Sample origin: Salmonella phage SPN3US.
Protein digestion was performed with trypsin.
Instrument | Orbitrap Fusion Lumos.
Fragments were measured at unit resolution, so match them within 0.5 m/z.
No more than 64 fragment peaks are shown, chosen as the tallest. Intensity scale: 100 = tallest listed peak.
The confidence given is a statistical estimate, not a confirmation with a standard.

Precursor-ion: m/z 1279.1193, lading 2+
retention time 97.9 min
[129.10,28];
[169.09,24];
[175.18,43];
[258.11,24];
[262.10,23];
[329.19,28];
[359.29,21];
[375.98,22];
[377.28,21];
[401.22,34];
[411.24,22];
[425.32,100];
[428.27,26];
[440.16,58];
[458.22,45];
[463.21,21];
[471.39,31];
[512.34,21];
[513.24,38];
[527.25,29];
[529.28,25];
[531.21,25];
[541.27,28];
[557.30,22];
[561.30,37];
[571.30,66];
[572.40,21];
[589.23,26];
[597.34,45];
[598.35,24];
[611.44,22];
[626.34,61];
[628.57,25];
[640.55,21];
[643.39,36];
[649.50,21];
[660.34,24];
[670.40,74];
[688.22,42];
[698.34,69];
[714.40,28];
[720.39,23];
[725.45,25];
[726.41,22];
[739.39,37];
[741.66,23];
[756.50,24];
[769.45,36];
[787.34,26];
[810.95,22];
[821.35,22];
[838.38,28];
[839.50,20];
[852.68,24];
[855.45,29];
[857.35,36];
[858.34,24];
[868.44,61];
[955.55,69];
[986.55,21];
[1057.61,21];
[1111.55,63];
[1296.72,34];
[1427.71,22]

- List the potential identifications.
  EMGTGLVVTELMGQGVSGITGDYSR [0.99]

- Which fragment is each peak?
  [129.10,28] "unassigned";
[169.09,24] "unassigned";
[175.18,43] "y1";
[258.11,24] "unassigned";
[262.10,23] "y2";
[329.19,28] "unassigned";
[359.29,21] "unassigned";
[375.98,22] "unassigned";
[377.28,21] "unassigned";
[401.22,34] "b4-H2O";
[411.24,22] "unassigned";
[425.32,100] "y3";
[428.27,26] "unassigned";
[440.16,58] "unassigned";
[458.22,45] "b5-H2O";
[463.21,21] "unassigned";
[471.39,31] "unassigned";
[512.34,21] "unassigned";
[513.24,38] "unassigned";
[527.25,29] "unassigned";
[529.28,25] "unassigned";
[531.21,25] "unassigned";
[541.27,28] "unassigned";
[557.30,22] "unassigned";
[561.30,37] "a6";
[571.30,66] "b6-H2O";
[572.40,21] "b6-H2O iso1";
[589.23,26] "b6";
[597.34,45] "y5";
[598.35,24] "unassigned";
[611.44,22] "y12-H2O²⁺";
[626.34,61] "unassigned";
[628.57,25] "unassigned";
[640.55,21] "unassigned";
[643.39,36] "unassigned";
[649.50,21] "unassigned";
[660.34,24] "a7";
[670.40,74] "b7-H2O";
[688.22,42] "unassigned";
[698.34,69] "y6";
[714.40,28] "y14²⁺";
[720.39,23] "unassigned";
[725.45,25] "unassigned";
[726.41,22] "unassigned";
[739.39,37] "unassigned";
[741.66,23] "unassigned";
[756.50,24] "unassigned";
[769.45,36] "b8-H2O";
[787.34,26] "b8";
[810.95,22] "unassigned";
[821.35,22] "unassigned";
[838.38,28] "unassigned";
[839.50,20] "unassigned";
[852.68,24] "unassigned";
[855.45,29] "unassigned";
[857.35,36] "unassigned";
[858.34,24] "unassigned";
[868.44,61] "y8";
[955.55,69] "y9";
[986.55,21] "unassigned";
[1057.61,21] "unassigned";
[1111.55,63] "y11";
[1296.72,34] "y13";
[1427.71,22] "y14"

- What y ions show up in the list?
  y1, y2, y3, y5, y6, y8, y9, y11, y13 and y14.

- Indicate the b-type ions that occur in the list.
  b6 and b8.

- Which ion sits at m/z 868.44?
  m/z 868.44 represents y8, namely the last 8 residues (GITGDYSR), charge 1+.